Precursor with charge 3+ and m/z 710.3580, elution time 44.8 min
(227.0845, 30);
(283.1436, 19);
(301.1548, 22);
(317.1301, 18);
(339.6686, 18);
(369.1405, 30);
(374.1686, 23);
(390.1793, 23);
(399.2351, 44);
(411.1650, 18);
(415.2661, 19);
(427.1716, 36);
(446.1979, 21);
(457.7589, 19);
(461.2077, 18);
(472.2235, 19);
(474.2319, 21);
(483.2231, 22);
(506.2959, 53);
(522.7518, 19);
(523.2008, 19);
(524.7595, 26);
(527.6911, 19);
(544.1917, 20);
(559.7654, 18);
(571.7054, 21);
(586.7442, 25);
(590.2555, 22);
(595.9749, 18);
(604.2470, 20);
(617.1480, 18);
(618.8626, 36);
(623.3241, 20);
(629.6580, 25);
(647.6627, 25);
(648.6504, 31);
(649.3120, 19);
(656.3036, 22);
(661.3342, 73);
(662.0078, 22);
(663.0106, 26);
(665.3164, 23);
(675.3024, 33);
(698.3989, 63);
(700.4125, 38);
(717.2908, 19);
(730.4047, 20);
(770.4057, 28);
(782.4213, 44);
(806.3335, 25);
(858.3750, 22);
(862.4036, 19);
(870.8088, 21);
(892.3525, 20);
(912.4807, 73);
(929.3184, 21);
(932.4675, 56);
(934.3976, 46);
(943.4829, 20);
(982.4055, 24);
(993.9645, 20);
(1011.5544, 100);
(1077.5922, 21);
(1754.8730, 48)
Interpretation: FPEAETMQAIVDVHFPGIK
Confidence: very likely, 90%
Calculated monoisotopic mass: 2128.0663 Da
Error: -6.6 ppm
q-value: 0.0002
From protein: ATP-dependent protease subunit (CCNA_01522, A0A0H3C7K1)
Residues: 181-199
Species: Caulobacter vibrioides
Measured neutral mass: 2128.052 Da
Fragment assignments: 374.1686 is b(3); 399.2351 is y(7)++; 661.3342 is y(18)+++; 675.3024 is b(6); 698.3989 is y(6); 806.3335 is b(7); 912.4807 is y(8); 934.3976 is b(8); 1011.5544 is y(9)

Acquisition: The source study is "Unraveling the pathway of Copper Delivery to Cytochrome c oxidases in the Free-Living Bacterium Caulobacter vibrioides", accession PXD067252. The sample derives from Caulobacter vibrioides NA1000. Recorded for this sample: strain: NA1000; material: whole cells. The enzyme used for digestion was trypsin. The peptides were measured on timsTOF Pro.